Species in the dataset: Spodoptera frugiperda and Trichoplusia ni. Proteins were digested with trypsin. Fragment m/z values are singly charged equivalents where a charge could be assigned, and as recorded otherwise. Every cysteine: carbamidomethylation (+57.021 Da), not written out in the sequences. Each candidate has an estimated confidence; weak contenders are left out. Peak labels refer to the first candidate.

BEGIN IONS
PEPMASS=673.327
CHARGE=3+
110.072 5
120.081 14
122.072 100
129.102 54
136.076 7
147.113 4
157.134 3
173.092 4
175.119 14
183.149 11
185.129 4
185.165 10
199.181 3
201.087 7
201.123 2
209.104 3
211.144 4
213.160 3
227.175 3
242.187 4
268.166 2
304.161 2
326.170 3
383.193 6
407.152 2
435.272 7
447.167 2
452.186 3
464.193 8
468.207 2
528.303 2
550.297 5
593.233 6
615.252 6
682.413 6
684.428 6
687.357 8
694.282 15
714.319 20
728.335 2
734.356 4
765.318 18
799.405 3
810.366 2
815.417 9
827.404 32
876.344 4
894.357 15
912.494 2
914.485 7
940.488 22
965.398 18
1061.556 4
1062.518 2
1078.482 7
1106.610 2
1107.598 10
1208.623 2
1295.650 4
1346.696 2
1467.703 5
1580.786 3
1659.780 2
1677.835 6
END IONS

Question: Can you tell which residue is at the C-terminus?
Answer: R, arginine.

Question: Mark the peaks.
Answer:
mz,ion
175.12,y1 +R
304.16,y2 +E
464.19,y3 +C
593.23,y4 +E
694.28,y5 +T
765.32,y6 +A
894.36,y7 +E
965.40,y8 +A
1078.48,y9 +L
209.10,b2 +AH
452.19,b4 +NE
615.25,b5 +Y
714.32,b6 +V
827.40,b7 +L
940.49,b8 +L
447.17,y3-NH3
876.34,y7-H2O
799.41,a7
912.49,a8
157.13,int. LA-CO
173.09,int. AT
185.13,int. LA
185.17,int. VL-CO
199.18,int. LL-CO
201.09,int. AE
213.16,int. VL
227.18,int. LL
110.07,imm(H)
136.08,imm(Y)

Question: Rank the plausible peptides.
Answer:
1. AHNEYVLLLAEATECER - 99%

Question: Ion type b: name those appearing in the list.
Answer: b2, b4, b5, b6, b7 and b8.

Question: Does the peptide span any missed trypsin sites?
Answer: No missed cleavages.

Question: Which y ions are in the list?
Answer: y1, y2, y3, y4, y5, y6, y7, y8 and y9.